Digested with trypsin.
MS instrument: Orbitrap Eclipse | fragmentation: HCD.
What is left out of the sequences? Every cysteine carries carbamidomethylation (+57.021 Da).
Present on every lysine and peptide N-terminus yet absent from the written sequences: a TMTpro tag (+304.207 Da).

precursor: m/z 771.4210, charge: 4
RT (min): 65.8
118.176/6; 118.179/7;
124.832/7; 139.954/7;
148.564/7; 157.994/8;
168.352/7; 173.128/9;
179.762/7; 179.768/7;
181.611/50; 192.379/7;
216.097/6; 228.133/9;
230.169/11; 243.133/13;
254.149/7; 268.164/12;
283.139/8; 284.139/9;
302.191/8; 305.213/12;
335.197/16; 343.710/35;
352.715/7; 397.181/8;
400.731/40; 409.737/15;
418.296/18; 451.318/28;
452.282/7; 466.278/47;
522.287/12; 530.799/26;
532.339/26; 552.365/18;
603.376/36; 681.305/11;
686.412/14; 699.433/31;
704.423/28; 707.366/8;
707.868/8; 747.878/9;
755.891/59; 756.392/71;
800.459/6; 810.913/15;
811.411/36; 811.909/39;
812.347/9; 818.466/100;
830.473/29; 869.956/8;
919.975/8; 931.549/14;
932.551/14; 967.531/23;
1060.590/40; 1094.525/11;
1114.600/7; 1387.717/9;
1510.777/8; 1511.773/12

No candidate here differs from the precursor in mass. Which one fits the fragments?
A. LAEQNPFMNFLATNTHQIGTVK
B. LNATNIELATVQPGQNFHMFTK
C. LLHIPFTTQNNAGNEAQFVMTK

Choose B, LNATNIELATVQPGQNFHMFTK.

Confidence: 0.99
Peak annotations: internal TN at 216.10, internal NI at 228.13, internal IE at 243.13, internal QPG at 283.14, cleaved tag at 305.21, internal PGQN at 397.18, b1 at 418.30, y1 at 451.32, b2 at 532.34, y2 at 552.37, b3 at 603.38, internal PGQNFH at 681.31, b4-H2O at 686.41, y3 at 699.43, b4 at 704.42, y9 2+ at 707.37, y9 2+ iso1 at 707.87, y10 2+ at 755.89, y10 2+ iso1 at 756.39, b5-H2O at 800.46, y11-H2O 2+ at 810.91, y11-NH3 2+ at 811.41, y11-NH3 2+ iso1 at 811.91, b5 at 818.47, y4 at 830.47, y13 2+ at 919.98, b6 at 931.55, b6 iso1 at 932.55, y5 at 967.53, b7 at 1060.59, y6 at 1114.60, y10 at 1510.78, y10 iso1 at 1511.77